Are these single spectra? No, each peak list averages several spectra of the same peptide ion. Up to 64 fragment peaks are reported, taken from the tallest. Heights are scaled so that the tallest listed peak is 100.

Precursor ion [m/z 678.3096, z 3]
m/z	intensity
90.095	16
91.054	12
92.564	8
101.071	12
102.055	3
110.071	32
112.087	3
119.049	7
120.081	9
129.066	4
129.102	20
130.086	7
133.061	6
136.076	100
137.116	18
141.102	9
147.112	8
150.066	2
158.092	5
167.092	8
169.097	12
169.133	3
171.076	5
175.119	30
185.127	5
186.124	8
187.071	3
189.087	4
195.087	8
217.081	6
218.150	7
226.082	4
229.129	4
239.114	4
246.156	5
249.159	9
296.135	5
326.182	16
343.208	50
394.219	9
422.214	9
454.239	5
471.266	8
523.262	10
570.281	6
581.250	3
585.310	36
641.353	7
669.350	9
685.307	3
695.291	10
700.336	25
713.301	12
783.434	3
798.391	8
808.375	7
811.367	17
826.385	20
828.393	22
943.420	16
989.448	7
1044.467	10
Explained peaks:
* 175.119 = y1+
* 246.156 = y2+
* 343.208 = y3+
* 471.266 = y4+
* 585.310 = y5+
* 700.336 = y6+
* 828.393 = y7+
* 943.420 = y8+
* 1044.467 = y9+
* 422.214 = b5+
* 523.262 = b6+
* 713.301 = b8+
* 826.385 = b9+
* 989.448 = b10+
* 158.092 = y1-NH3+
* 229.129 = y2-NH3+
* 326.182 = y3-NH3+
* 454.239 = y4-NH3+
* 811.367 = y7-NH3+
* 695.291 = b8-H2O+
* 808.375 = b9-H2O+
* 394.219 = a5+
* 685.307 = a8+
* 798.391 = a9+
* 141.102 = internal PA-CO
* 167.092 = internal GH-CO
* 169.097 = internal PA
* 171.076 = internal TS-H2O
* 189.087 = internal TS
* 195.087 = internal GH
* 217.081 = internal TD
* 239.114 = internal HT
* 296.135 = internal GHT
* 101.071 = imm(Q)
* 110.071 = imm(H)
* 112.087 = imm(R-NH3)
* 136.076 = imm(Y)
Possible peptides: {"GGIGHTSCLYTDQDNQPAR": 0.99}
Share of listed intensity explained: 75% | Backbone bonds with an ion: 13 of 18 | Protein: Bifunctional aldehyde-alcohol dehydrogenase AdhE (adhE, P0A9Q7) | Position in protein: 363-381

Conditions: The sample is from Escherichia coli. The spectra were recorded with HCD fragmentation.